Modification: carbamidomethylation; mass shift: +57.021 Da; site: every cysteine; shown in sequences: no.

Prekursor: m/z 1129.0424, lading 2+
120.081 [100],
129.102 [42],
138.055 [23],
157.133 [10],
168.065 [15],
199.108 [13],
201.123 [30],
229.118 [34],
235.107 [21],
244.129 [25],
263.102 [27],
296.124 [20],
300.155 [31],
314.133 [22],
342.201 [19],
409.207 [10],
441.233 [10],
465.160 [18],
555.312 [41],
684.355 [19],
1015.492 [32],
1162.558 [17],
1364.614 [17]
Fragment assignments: b2 244.129, b5 555.312, b6 684.355, b9 1015.492, b10 1162.558, b12 1364.614, y2-H2O 201.123, internal-PT 199.108, internal-DL 229.118, internal-FS 235.107, internal-DF 263.102, internal-DPT-H2O 296.124, internal-LDA 300.155, internal-DPT 314.133, internal-DLL 342.201, internal-PTIE 441.233, internal-SDFD 465.160, immonium F 120.081
Top hit: KDPTIETTEFSDFDLLDALS
Estimated probability: 0.90
Formula: C100H153N21O38; Calculated monoisotopic mass: 2256.0685 Da; Mass error: +0.8 ppm; Intensity explained: 83%; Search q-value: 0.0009; Neutral mass: 2256.070 Da; Stretches of unproven order: K1-D2, P3-I5, T7-E9, S11-D12, F13-S20

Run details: The sample comes from Rattus norvegicus. Conditions of this sample: method: nanoLC-MS/MS, data-dependent acquisition, label-free. Peptides were generated by digestion with trypsin.